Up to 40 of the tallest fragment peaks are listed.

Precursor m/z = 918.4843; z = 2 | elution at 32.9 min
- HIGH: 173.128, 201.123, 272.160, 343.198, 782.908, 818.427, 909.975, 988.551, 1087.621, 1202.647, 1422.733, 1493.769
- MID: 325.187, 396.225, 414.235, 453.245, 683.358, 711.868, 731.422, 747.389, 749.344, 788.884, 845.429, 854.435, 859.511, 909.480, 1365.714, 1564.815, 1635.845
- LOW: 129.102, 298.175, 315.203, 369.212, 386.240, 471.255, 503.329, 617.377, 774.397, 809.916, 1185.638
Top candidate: SLAAAGYDVEKNNSRIK (99%)
Formula: C78H130N24O27
Mass error: +0.2 ppm
Matched intensity: 95%
Cleavages seen: 14 of 16
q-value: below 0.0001
Protein's organism: Mus musculus
Measured neutral mass: 1834.954 Da
Residues the ladder does not order: S1-L2, S14-R15
Fragment matches: y4 503.329, y5 617.377, y6 731.422, y7 859.511, y8 988.551, y9 1087.621, y10 1202.647, y11 1365.714, y11(2+) 683.358, y12 1422.733, y12(2+) 711.868, y13 1493.769, y13(2+) 747.389, y14 1564.815, y14(2+) 782.908, y15 1635.845, y15(2+) 818.427, b2 201.123, b3 272.160, b4 343.198, b5 414.235, b6 471.255, b8 749.344, b15(2+) 788.884, b16(2+) 845.429, y1-18 129.102, y14-17(2+) 774.397, y15-17(2+) 809.916, b4-18 325.187, b5-18 396.225, b6-18 453.245, a2 173.128, a4 315.203, a5 386.240, prec-18(2+) 909.480, prec-17(2+) 909.975

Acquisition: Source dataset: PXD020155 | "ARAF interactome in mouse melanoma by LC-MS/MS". Sample from Mus musculus. Conditions of this sample: strain: NRAS-mutated mouse melanoma cells; material: cultured melanoma cells; medium: HAM F-12 with 10% fetal bovine serum; extract: anti-ARAF immunoprecipitation, on-bead tryptic digest. Enzyme: trypsin. Note that the data were acquired on Q Exactive HF-X with HCD fragmentation.